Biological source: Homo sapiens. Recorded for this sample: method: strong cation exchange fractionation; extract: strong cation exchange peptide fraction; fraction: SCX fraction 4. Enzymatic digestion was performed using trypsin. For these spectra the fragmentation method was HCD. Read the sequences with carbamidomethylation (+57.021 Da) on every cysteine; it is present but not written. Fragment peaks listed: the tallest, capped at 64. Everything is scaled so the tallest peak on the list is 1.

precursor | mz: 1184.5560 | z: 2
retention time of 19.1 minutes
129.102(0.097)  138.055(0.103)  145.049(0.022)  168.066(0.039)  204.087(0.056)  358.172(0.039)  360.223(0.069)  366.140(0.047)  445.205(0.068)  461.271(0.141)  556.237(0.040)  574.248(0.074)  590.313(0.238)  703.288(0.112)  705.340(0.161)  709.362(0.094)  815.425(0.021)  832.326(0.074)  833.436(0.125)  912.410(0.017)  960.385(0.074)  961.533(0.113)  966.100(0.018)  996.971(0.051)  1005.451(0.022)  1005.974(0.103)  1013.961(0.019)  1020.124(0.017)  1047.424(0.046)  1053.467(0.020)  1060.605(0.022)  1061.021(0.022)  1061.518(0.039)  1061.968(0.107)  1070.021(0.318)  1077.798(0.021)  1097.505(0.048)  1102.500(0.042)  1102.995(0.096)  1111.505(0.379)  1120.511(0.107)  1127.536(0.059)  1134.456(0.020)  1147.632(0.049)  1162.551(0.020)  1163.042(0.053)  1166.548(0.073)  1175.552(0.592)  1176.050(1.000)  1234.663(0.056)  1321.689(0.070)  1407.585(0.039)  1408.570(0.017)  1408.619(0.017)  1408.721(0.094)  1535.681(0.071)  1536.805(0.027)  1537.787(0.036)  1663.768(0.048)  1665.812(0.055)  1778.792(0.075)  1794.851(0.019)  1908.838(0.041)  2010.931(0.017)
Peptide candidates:
1) NDKSEEEQSSSSVKKDETNVK 99%
Modified residues: none; Chemical formula: C94H158N28O43; Theoretical neutral mass: 2367.1038 Da; Precursor error: -2.7 ppm; Intensity explained: 85%; Taxon: Homo sapiens; Precursor neutral mass: 2367.097 Da; Order taken from the database: none
What each peak is:
129.10,y1-H2O
358.17,b3
360.22,y3
445.21,b4
461.27,y4
556.24,b5-H2O
574.25,b5
590.31,y5
703.29,b6
705.34,y6
815.43,y7-H2O
832.33,b7
833.44,y7
960.39,b8
961.53,y8
996.97,y18-H2O++
1005.97,y18++
1047.42,b9
1053.47,b19-NH3++
1060.61,y9
1061.02,y19-H2O++
1061.52,y19-NH3++
1061.97,b19++
1070.02,y19++
1102.50,b20-H2O++
1103.00,b20-NH3++
1111.51,b20++
1127.54,y20++
1134.46,b10
1147.63,y10
1175.55,parent-H2O++
1176.05,parent-NH3++
1234.66,y11
1321.69,y12
1407.59,b13
1408.72,y13
1535.68,b14
1536.81,y14
1663.77,b15
1665.81,y15
1778.79,b16
1794.85,y16
2010.93,y18